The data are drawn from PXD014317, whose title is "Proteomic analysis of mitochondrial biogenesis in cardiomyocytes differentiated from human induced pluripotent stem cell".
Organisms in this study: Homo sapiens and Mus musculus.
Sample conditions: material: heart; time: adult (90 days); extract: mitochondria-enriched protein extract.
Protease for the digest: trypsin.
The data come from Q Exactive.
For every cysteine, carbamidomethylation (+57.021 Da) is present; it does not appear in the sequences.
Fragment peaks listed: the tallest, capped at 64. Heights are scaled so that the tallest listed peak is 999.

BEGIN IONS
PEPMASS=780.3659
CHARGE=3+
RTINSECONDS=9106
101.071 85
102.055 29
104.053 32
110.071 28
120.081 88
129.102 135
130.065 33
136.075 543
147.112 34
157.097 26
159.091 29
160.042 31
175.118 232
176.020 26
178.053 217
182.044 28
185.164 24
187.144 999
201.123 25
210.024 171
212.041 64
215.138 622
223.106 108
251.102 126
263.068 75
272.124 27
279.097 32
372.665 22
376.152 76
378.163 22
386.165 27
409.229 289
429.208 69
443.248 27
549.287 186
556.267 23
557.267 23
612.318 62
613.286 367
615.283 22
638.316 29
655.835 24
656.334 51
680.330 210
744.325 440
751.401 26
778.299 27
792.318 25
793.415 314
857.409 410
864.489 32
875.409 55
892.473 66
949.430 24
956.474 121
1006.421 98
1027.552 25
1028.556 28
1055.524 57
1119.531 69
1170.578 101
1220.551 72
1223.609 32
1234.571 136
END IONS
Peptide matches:
1) TIIDM[Oxidation]SSANGVDYVIMGM[Oxidation]PHR (prob. 99%)
Calculated monoisotopic mass: 2338.0756 Da
Precursor error: +0.1 ppm
Share of listed intensity explained: 79%
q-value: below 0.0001
Source protein: 2-oxoglutarate dehydrogenase complex component E1 (Ogdh, Q60597)
Order not shown by the fragments: T1-I2, S6-N9, G10-V11, P19-H20
Identified fragments:
  104.053 Imm-M
  110.071 Imm-H
  129.102 internal GV-CO
  136.075 Imm-Y
  157.097 internal GV
  175.118 y1
  187.144 a2
  215.138 b2
  251.102 internal DY-CO
  263.068 internal DM[Oxidation]
  272.124 internal GVD
  279.097 internal DY
  372.665 y6^2+
  376.152 internal IDM[Oxidation]
  378.163 internal VDY
  386.165 internal NGVD
  409.229 y3
  429.208 y7^2+
  443.248 b4
  549.287 y5-CH4SO
  556.267 y4
  613.286 y5
  680.330 y6-CH4SO
  744.325 y6
  793.415 y7-CH4SO
  857.409 y7
  875.409 y16^2+
  892.473 y8-CH4SO
  949.430 b9
  956.474 y8
  1006.421 y18^2+
  1119.531 y9
  1220.551 b12
  1234.571 y10